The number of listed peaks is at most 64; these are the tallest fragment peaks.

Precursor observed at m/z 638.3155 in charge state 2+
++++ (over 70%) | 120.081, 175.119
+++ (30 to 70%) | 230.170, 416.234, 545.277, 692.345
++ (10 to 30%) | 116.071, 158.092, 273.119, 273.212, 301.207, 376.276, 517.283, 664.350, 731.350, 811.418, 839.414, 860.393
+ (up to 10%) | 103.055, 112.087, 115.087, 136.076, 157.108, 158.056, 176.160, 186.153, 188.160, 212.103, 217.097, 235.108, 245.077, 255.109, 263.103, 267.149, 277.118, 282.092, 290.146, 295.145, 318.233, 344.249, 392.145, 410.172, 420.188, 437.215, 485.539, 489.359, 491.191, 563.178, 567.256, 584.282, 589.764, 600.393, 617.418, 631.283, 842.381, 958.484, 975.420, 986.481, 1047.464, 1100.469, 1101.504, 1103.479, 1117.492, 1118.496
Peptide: (tmt)-ADEFFFDR [99%]
Mods: a TMT 6/10/11-plex tag on the N-terminus | Molecular formula: C57[13C]4H83N12[15N]O17 | Theoretical neutral mass: 1274.6134 Da | Precursor error: +2.4 ppm | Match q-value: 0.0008 | Organism: Mus musculus
Matched peaks: 112.087 (imm R-NH3), 120.081 (imm F), 157.108 (y1-H2O), 158.092 (y1-NH3), 175.119 (y1), 230.170 (cleaved tag), 235.108 (int. FD-CO), 245.077 (int. DE), 263.103 (int. FD), 267.149 (int. FF-CO), 273.119 (y2-NH3), 273.212 (a1), 277.118 (int. EF), 290.146 (y2), 295.145 (int. FF), 301.207 (b1), 392.145 (int. DEF), 410.172 (int. FFD), 416.234 (b2), 420.188 (y3-NH3), 437.215 (y3), 517.283 (a3), 545.277 (b3), 567.256 (y4-NH3), 584.282 (y4), 664.350 (a4), 692.345 (b4), 731.350 (y5), 811.418 (a5), 839.414 (b5), 842.381 (y6-H2O), 860.393 (y6), 958.484 (a6), 975.420 (y7), 986.481 (b6), 1101.504 (b7)

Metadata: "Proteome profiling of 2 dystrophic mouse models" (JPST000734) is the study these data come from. The analysed material came from Mus musculus. Sample conditions: strain: C57BL/6 background; material: tibialis anterior muscle; health: mixed: healthy and Duchenne muscular dystrophy models; time: 80 weeks of age; multiplexed genotypes: wild type, mdx, mdx52 (3 mice each); fraction: IEF fraction 15. Proteolysis: trypsin. Instrument = Q Exactive; fragmentation = HCD.